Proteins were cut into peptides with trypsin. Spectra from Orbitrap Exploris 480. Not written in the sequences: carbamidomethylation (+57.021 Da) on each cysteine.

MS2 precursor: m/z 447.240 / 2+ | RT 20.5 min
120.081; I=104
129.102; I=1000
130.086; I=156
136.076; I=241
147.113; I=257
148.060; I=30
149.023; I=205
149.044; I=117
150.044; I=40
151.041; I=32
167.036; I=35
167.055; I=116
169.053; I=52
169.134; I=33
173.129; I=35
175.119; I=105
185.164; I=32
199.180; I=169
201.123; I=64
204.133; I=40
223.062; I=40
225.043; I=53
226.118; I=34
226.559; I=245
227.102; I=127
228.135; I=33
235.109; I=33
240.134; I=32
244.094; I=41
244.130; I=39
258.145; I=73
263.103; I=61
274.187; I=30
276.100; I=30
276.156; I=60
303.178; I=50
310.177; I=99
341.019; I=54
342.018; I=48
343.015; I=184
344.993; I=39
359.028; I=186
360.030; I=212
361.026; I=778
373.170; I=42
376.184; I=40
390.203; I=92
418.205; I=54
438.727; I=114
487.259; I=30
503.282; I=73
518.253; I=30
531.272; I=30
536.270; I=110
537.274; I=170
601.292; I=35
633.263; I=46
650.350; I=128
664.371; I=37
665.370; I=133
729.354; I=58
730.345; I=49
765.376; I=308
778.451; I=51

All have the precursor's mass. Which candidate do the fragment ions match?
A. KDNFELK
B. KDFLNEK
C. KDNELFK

The answer is B. Number of matched b and y ions: 4 for A, 6 for B and 4 for C.

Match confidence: 99%
Peak annotations:
120.081,immonium F
129.102,y1-H2O
130.086,y1-NH3
147.113,y1
226.118,b2-H2O
227.102,b2-NH3
244.130,b2
258.145,y2-H2O
276.156,y2
373.170,y3-NH3
376.184,internal DFL
438.727,precursor-NH3++
487.259,b4-NH3
503.282,y4
601.292,b5-NH3
650.350,y5
729.354,b6-H2O
730.345,b6-NH3
765.376,y6